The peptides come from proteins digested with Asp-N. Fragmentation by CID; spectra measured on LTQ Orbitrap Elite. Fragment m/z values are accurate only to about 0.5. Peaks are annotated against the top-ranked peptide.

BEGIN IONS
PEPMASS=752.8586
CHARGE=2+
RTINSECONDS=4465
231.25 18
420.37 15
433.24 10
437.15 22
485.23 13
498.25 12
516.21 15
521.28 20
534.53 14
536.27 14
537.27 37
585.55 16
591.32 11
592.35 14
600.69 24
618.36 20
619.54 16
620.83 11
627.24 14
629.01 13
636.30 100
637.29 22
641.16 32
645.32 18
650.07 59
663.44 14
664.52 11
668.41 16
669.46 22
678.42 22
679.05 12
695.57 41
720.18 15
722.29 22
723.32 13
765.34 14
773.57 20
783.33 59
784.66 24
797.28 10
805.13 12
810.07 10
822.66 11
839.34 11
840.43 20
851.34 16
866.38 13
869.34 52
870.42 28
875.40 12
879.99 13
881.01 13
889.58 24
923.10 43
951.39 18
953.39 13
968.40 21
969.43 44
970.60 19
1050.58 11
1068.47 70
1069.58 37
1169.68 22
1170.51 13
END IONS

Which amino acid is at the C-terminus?
Methionine, i.e. M.

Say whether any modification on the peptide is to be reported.
No.

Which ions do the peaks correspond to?
y4 = 437.15 | y5 = 536.27 | y7 = 722.29 | y8 = 869.34 | y9 = 968.40 | y13++ = 695.57 | b5 = 537.27 | b6 = 636.30 | b7 = 783.33 | b8 = 840.43 | b9 = 969.43 | b10 = 1068.47 | b11 = 1169.68 | b12++ = 650.07 | y8-H2O = 851.34 | b6-H2O = 618.36 | b7-H2O = 765.34 | b9-H2O = 951.39 | b10-H2O = 1050.58 | b6 isotope = 637.29 | y7 isotope = 723.32 | y8 isotope = 870.42 | b9 isotope = 970.60 | b10 isotope = 1069.58 | b11 isotope = 1170.51

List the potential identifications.
DGKHVVFGEVTEGM
Conf.: 99%

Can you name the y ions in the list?
y4, y5, y7, y8, y9 and y13.

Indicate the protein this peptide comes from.
Peptidyl-prolyl cis-trans isomerase (ppi1, P18253), residues 121 to 134.